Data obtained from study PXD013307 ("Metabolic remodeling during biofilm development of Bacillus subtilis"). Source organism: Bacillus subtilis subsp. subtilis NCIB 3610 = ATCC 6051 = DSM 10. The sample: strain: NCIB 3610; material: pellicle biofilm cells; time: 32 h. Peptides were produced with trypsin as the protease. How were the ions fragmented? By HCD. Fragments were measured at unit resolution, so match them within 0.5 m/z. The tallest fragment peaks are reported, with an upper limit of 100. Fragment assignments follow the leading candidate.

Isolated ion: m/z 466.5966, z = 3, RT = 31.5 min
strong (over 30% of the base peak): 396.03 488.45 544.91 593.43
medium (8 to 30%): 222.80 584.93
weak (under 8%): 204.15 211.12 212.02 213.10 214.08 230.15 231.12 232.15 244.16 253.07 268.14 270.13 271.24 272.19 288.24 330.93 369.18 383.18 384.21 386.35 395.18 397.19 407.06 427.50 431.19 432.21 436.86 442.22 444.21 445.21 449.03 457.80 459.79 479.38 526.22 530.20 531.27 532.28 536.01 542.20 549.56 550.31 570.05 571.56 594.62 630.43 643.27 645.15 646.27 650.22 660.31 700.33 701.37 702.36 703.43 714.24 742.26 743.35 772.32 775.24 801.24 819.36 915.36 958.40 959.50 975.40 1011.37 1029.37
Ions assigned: y3 444.21 | y3++ 222.80 | y7++ 459.79 | y8++ 488.45 | y9++ 544.91 | y10++ 593.43 | y10+++ 396.03 | b2 213.10 | y5-NH3 643.27 | y8-NH3 958.40 | y3 13C 445.21 | y8-NH3 13C 959.50
Top hit: VIPIGEETDLRR (prob. 98%)
PTMs: none
Elemental formula: C60H104N18O20
Precursor error: +0.4 ppm
Bonds covered: 5 of 11
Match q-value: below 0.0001
Protein match: Putative ABC transporter ATP-binding protein AlbC (albC, P71009)
Organism: Bacillus subtilis
Observed mass: 1396.768 Da